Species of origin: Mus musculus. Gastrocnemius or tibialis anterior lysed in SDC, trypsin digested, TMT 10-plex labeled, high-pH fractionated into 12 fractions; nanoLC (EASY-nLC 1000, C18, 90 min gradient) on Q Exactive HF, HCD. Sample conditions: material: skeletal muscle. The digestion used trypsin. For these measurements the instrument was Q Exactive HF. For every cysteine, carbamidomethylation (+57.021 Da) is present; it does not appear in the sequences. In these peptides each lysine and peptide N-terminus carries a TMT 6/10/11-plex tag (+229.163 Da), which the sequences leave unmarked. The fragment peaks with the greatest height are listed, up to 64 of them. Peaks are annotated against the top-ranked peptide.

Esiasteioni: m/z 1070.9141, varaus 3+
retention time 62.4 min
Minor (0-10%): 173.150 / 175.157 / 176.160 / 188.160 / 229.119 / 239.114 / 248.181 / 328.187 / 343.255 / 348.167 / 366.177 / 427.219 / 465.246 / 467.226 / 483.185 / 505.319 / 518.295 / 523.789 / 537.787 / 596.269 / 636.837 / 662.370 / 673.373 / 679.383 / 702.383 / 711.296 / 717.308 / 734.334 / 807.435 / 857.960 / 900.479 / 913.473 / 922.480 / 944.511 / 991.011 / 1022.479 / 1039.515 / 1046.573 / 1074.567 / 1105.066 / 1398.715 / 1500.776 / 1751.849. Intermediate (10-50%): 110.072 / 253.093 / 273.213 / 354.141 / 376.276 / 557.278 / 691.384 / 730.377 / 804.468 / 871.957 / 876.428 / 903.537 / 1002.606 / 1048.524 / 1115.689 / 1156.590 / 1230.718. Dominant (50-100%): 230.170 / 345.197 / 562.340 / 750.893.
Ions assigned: y1 (376.276), y2 (505.319), y3 (562.340), y4 (691.384), y5 (804.468), y6 (903.537), y7 (1002.606), y8 (1115.689), y9 (1230.718), b1 (345.197), b3 (557.278), b4 (717.308), b5 (1074.567), b5 2+ (537.787), b7 2+ (636.837), b9 (1500.776), b9 2+ (750.893), b10 2+ (807.435), b11 2+ (871.957), b12 2+ (922.480), b13 2+ (991.011), b14 2+ (1048.524), b15 2+ (1105.066), y4-H2O (673.373), b12-H2O 2+ (913.473), b14-H2O 2+ (1039.515), a5 (1046.573), ID internal (229.119), TH internal (239.114), HD internal (253.093), DIV internal (328.187), THD internal (354.141), HDI internal (366.177), PTID internal (427.219), HDIV internal (465.246), THDI internal (467.226), ETHD internal (483.185), CK internal (518.295), PDCK internal (730.377), immonium H (110.072), cleaved tag (230.170)
Interpretation: DPDCKPTIDLETHDIVVIEGEK
Match probability: 0.99
Elemental formula: C132[13C]12H235N30[15N]3O46S
Theoretical neutral mass: 3209.7098 Da
Mass error: +3.3 ppm
Bonds covered: 18 of 21
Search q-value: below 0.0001
Protein's organism: Mus musculus
Order taken from the database: P2-D3, P6-T7, I8-D9